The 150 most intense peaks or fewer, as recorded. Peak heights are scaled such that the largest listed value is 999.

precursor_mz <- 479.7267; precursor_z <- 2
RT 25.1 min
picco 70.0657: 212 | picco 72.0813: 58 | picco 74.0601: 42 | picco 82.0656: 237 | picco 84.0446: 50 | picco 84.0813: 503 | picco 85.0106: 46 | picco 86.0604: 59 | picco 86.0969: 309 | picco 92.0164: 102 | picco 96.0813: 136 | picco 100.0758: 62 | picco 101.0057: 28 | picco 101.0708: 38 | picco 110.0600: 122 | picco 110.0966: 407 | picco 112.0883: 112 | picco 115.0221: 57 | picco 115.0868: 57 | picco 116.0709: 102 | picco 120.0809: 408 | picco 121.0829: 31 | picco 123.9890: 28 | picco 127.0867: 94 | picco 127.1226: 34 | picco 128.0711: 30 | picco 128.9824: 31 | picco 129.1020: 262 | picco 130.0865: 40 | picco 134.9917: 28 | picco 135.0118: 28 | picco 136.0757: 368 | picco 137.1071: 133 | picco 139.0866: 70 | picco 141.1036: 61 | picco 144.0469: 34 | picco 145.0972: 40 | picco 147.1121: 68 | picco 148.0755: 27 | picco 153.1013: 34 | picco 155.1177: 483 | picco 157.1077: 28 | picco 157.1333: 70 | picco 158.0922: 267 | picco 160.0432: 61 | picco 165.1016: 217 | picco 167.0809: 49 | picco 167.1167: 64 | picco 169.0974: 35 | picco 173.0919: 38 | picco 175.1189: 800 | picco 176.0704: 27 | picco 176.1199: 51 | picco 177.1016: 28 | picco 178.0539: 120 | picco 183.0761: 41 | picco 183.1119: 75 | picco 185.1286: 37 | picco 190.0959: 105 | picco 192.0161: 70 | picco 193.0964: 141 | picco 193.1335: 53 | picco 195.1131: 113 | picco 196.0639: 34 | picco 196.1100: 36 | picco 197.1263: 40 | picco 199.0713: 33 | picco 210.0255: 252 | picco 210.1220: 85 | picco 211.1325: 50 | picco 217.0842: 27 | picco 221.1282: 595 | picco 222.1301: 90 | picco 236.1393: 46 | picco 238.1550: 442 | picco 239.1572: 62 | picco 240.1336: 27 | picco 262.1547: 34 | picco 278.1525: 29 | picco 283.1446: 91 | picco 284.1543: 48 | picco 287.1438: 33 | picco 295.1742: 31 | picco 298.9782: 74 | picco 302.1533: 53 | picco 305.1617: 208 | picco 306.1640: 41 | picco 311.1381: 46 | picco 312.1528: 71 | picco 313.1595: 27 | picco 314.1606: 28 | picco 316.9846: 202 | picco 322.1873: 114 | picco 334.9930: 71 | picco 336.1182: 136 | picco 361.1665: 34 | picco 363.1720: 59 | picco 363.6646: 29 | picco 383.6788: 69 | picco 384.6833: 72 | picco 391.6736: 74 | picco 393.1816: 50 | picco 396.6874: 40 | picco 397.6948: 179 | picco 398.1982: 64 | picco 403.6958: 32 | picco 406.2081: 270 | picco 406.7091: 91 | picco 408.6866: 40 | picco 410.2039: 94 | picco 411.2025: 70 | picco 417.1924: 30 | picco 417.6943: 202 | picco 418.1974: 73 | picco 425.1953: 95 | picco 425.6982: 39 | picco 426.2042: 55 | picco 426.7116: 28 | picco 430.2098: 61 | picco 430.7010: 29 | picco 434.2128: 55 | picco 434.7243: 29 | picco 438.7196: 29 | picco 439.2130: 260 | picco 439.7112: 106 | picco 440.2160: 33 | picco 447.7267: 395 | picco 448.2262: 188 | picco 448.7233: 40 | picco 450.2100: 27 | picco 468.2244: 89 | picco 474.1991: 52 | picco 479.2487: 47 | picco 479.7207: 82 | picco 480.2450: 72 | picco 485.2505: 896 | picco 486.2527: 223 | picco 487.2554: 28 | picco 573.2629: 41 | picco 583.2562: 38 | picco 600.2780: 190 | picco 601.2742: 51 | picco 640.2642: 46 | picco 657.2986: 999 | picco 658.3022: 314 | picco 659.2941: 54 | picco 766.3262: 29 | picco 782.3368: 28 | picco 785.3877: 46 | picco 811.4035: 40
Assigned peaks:
657.30,y5
485.25,y3
175.12,y1
84.08,imm(K-NH3)
120.08,imm(F)
136.08,imm(Y)
658.30,y5 isotope
158.09,y1-NH3
486.25,y3 isotope
305.16,y2-NH3
600.28,y4
336.12,GDY internal
322.19,y2
112.09,imm(R-NH3)
468.22,y3-NH3
384.68,y6-NH3++
302.15,b2
474.20,b4
176.12,y1 isotope
785.39,y6
306.16,y2-NH3 isotope
583.26,y4-NH3
121.08,imm(F) isotope
766.33,b6-H2O
157.11,y1-H2O
487.26,y3 2nd isotope
Rank 1: (+42.01)-MKGDYFR
How sure: good
Elemental formula: C43H63N11O12S | Precursor mass error: +1.1 ppm | Intensity explained: 36% | Bond coverage: 6 of 6 | Precursor neutral mass: 957.439 Da

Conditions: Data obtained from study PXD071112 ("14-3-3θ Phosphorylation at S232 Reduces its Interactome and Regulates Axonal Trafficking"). Taxonomy: Mus musculus. Cortex lysed in 0.5% NP-40 buffer, anti-14-3-3θ immunoprecipitation on Dynabeads, SDS-PAGE lane cut into three molecular mass fractions, in-gel trypsin digestion, nanoLC-MS/MS on an Orbitrap Velos Pro, SEQUEST search. Sample conditions: material: cerebral cortex; genotype: Cre control; sex: male; time: 3 months of age; extract: anti-14-3-3θ immunoprecipitation. Digested with trypsin. Spectra from LTQ Orbitrap Velos, fragmentation method HCD.